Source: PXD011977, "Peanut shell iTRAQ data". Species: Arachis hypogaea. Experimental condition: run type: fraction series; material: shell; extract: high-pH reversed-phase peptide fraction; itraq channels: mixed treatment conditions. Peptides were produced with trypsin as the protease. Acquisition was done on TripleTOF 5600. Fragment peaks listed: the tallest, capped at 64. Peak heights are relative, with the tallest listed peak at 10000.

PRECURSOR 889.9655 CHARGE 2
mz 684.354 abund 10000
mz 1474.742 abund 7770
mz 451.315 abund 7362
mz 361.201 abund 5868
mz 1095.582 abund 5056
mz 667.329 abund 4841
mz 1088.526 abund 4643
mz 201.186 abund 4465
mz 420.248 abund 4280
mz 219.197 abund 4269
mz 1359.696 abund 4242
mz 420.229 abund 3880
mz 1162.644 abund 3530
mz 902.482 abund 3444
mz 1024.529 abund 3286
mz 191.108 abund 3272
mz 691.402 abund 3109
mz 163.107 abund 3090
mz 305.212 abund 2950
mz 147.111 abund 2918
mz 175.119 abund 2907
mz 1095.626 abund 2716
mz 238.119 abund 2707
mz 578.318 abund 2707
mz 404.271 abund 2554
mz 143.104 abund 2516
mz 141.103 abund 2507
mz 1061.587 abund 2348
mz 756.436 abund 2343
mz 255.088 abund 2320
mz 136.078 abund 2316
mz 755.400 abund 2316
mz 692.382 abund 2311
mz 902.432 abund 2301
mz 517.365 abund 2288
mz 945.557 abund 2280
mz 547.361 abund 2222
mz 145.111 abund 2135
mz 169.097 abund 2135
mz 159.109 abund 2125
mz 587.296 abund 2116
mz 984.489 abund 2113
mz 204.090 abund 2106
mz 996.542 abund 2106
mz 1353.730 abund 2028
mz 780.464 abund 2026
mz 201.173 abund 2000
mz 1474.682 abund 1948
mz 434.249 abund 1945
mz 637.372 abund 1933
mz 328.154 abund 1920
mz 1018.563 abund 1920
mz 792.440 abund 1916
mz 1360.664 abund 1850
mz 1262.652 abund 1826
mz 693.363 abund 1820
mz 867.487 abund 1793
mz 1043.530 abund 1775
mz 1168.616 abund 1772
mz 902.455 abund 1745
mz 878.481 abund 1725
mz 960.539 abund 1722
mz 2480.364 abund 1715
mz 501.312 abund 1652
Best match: [iTRAQ8plex]-DSALWFAPPEWR
Confidence: 0.99
Next best: none
Modified residues: an iTRAQ 8-plex tag on the N-terminus; Chemical formula: C78[13C]7H119N20[15N]O21; Monoisotopic mass: 1777.9095 Da; Error: +3.9 ppm; Bond coverage: 9 of 11; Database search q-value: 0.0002; Neutral mass: 1777.916 Da; Order not fixed by the main ion series: S2-A3, P9-E10
Peak identities:
mz 684.354 abund 10000 (y(5))
mz 1474.742 abund 7770 (unknown)
mz 451.315 abund 7362 (unknown)
mz 361.201 abund 5868 (y(2))
mz 1095.582 abund 5056 (b(7))
mz 667.329 abund 4841 (y(5)-NH3)
mz 1088.526 abund 4643 (y(8))
mz 201.186 abund 4465 (unknown)
mz 420.248 abund 4280 (b(1))
mz 219.197 abund 4269 (unknown)
mz 1359.696 abund 4242 (y(11))
mz 420.229 abund 3880 (unknown)
mz 1162.644 abund 3530 (unknown)
mz 902.482 abund 3444 (unknown)
mz 1024.529 abund 3286 (b(6))
mz 191.108 abund 3272 (unknown)
mz 691.402 abund 3109 (b(4))
mz 163.107 abund 3090 (unknown)
mz 305.212 abund 2950 (whole tag)
mz 147.111 abund 2918 (unknown)
mz 175.119 abund 2907 (y(1))
mz 1095.626 abund 2716 (unknown)
mz 238.119 abund 2707 (unknown)
mz 578.318 abund 2707 (b(3))
mz 404.271 abund 2554 (unknown)
mz 143.104 abund 2516 (unknown)
mz 141.103 abund 2507 (unknown)
mz 1061.587 abund 2348 (unknown)
mz 756.436 abund 2343 (unknown)
mz 255.088 abund 2320 (unknown)
mz 136.078 abund 2316 (unknown)
mz 755.400 abund 2316 (y(6))
mz 692.382 abund 2311 (unknown)
mz 902.432 abund 2301 (unknown)
mz 517.365 abund 2288 (unknown)
mz 945.557 abund 2280 (unknown)
mz 547.361 abund 2222 (unknown)
mz 145.111 abund 2135 (unknown)
mz 169.097 abund 2135 (unknown)
mz 159.109 abund 2125 (unknown)
mz 587.296 abund 2116 (y(4))
mz 984.489 abund 2113 (unknown)
mz 204.090 abund 2106 (unknown)
mz 996.542 abund 2106 (unknown)
mz 1353.730 abund 2028 (unknown)
mz 780.464 abund 2026 (unknown)
mz 201.173 abund 2000 (unknown)
mz 1474.682 abund 1948 (unknown)
mz 434.249 abund 1945 (unknown)
mz 637.372 abund 1933 (unknown)
mz 328.154 abund 1920 (unknown)
mz 1018.563 abund 1920 (unknown)
mz 792.440 abund 1916 (unknown)
mz 1360.664 abund 1850 (unknown)
mz 1262.652 abund 1826 (unknown)
mz 693.363 abund 1820 (unknown)
mz 867.487 abund 1793 (unknown)
mz 1043.530 abund 1775 (unknown)
mz 1168.616 abund 1772 (unknown)
mz 902.455 abund 1745 (y(7))
mz 878.481 abund 1725 (unknown)
mz 960.539 abund 1722 (unknown)
mz 2480.364 abund 1715 (unknown)
mz 501.312 abund 1652 (unknown)